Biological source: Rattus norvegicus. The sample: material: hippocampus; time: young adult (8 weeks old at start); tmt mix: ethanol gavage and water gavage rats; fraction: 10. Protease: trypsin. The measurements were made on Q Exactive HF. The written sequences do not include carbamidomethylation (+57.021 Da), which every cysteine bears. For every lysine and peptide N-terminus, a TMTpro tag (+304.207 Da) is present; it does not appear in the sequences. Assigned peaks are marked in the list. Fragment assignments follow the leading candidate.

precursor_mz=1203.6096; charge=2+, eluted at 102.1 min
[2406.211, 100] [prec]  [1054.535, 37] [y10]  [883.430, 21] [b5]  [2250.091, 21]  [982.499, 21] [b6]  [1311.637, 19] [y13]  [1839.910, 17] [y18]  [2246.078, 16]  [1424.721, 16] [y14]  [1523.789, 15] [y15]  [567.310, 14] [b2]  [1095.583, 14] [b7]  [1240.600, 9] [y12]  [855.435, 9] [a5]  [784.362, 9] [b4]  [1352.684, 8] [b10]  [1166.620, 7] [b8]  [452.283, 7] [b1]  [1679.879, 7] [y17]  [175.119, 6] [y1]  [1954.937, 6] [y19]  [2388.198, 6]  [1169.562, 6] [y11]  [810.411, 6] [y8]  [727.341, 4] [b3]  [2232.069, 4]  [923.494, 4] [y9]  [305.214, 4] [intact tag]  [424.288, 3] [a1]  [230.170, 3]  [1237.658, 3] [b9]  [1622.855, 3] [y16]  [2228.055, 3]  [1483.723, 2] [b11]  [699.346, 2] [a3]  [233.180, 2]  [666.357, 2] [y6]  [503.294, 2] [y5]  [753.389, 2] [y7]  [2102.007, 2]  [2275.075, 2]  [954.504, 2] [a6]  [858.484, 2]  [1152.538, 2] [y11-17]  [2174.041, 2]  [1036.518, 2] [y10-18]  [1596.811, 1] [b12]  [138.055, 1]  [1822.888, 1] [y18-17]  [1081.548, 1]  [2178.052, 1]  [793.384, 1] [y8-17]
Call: FDCGVVIAADMLGSYGSLAR (near certain)
Modified residues: only the fixed ones
Molecular formula: C99[13C]7H169N25[15N]2O32S2
Calculated mass: 2405.2044 Da
Mass error: +0.1 ppm
Share of listed intensity explained: 86%
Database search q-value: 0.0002
Source protein: Proteasome subunit beta type-4 (Psmb4, P34067)
Position in protein: 60-79
Species: Rattus norvegicus
Neutral mass: 2405.205 Da